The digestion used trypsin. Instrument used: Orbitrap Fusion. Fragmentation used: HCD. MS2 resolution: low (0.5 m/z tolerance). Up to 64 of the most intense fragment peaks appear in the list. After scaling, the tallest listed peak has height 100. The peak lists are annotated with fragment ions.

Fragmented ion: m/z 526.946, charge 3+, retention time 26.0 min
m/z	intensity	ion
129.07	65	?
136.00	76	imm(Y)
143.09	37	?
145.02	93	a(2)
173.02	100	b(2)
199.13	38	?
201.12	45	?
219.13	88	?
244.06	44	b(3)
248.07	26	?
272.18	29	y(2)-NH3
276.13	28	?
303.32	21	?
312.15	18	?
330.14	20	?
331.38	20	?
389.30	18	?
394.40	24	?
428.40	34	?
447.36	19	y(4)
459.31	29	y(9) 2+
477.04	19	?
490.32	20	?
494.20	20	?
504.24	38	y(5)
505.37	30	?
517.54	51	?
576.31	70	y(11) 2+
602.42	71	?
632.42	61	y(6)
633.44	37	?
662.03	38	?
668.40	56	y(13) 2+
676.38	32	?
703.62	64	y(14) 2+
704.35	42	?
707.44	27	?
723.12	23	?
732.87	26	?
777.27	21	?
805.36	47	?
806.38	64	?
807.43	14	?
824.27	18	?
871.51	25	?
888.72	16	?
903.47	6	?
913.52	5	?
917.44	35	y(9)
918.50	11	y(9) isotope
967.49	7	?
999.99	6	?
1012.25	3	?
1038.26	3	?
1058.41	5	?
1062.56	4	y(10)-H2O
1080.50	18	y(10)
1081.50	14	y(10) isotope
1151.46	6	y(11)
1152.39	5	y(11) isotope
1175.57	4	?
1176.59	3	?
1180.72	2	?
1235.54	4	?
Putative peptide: TAAALAYGLDKGTGNR
Conf.: 0.99
Modified residues: none | Chemical formula: C67H111N21O23 | Termini: one end was not made by the enzyme | Order not shown by the fragments: T1-A2, A4-L5, G8-D10, T13-R16